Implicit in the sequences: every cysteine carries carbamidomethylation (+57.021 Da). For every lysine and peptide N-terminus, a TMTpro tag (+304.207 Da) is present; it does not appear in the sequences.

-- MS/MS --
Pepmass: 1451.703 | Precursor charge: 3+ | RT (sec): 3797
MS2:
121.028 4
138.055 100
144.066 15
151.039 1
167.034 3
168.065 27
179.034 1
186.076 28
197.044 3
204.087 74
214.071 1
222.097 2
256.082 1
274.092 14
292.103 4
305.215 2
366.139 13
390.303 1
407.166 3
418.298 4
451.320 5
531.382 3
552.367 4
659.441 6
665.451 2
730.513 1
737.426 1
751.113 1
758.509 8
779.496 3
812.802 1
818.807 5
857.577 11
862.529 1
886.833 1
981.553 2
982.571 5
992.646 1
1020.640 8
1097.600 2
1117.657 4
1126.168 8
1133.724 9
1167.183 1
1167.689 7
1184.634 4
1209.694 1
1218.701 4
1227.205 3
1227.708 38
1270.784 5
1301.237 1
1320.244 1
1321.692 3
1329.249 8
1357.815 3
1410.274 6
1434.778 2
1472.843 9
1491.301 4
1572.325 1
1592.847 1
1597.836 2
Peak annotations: none
Leading candidate: unknown
Observed mass: 4352.087 Da

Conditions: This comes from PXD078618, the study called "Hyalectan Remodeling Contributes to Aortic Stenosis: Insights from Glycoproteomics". Source species: Homo sapiens. Sample details: material: aortic valve leaflet; extract: guanidine HCl extract, glycopeptide enriched (HILIC-Z); multiplexed groups: control valve, noncalcified and calcified regions of diseased valve, pooled reference. Proteins were subjected to digestion with trypsin. Instrument: Orbitrap Ascend (fragmentation by HCD).